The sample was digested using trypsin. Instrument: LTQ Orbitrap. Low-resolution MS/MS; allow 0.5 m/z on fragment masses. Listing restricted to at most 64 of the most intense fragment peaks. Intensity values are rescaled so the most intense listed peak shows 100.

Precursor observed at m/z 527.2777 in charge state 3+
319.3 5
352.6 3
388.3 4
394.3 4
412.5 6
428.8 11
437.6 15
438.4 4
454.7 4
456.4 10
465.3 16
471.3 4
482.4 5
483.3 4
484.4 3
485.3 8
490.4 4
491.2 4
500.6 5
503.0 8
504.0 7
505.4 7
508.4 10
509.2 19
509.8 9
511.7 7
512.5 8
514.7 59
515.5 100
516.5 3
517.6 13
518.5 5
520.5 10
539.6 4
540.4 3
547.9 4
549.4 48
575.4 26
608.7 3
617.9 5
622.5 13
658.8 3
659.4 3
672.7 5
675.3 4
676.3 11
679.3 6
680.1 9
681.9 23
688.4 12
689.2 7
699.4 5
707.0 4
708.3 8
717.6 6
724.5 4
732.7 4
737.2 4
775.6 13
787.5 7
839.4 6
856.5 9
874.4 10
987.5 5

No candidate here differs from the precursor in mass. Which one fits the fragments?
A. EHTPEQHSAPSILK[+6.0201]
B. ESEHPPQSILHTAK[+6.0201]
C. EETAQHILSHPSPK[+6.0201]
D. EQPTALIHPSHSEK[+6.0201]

The answer is ESEHPPQSILHTAK[+6.0201], option B. Match counts for b and y ions: 2 for A, 11 for B, 5 for C and 2 for D.

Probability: 0.99
Ions assigned:
y7++	388.3
b4-H2O	465.3
y10++	549.4
y5	575.4
y11++	617.9
y6	688.4
y7	775.6
b8-H2O	874.4